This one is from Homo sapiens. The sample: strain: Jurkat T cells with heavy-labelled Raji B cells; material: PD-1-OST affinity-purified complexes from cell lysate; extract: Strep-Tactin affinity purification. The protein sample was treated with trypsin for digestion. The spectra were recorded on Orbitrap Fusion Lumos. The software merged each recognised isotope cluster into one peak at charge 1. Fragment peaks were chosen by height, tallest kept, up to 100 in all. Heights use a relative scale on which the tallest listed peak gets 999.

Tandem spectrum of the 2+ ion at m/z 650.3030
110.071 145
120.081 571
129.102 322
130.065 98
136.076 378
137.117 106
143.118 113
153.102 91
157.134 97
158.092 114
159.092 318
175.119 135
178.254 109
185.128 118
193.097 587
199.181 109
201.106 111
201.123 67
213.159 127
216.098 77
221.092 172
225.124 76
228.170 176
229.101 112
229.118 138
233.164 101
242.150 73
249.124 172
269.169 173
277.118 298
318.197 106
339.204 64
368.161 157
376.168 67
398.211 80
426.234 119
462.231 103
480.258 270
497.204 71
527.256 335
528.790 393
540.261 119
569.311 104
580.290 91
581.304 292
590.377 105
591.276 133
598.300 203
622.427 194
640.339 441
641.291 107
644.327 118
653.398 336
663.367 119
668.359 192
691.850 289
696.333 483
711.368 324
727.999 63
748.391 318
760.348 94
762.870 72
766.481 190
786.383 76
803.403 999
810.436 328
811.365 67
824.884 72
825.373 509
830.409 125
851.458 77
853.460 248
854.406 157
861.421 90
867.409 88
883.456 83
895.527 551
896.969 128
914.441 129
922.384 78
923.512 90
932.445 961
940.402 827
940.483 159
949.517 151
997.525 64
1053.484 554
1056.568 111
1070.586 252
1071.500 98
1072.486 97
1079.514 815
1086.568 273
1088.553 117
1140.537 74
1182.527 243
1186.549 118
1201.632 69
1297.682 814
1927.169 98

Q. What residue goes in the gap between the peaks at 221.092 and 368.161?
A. Gap: 147.069 | Match: phenylalanine (F) | Residue mass: 147.068

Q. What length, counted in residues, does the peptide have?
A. 10 residues.

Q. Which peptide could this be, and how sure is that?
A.
1. GYFEYIEENK[+8.0142] (confidence 99%)

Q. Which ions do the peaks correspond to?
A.
- 120.081: Imm-F
- 136.076: Imm-Y
- 137.117: y1-H2O
- 193.097: a2
- 221.092: b2
- 269.169: y2
- 368.161: b3
- 398.211: y3
- 497.204: b4
- 527.256: y4
- 540.261: y8++
- 640.339: y5
- 641.291: precursor-H2O++
- 786.383: y6-NH3
- 803.403: y6
- 914.441: y7-H2O
- 932.445: y7
- 1079.514: y8

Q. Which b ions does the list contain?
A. b2, b3 and b4.

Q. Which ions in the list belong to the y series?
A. y2, y3, y4, y5, y6, y7 and y8.

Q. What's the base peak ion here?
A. Assignment for m/z 803.403: y6, i.e. the last 6 residues (YIEENK), charge 1+.

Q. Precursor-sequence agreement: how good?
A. Referenced to the computed m/z of 650.3028, the error is +0.3 ppm.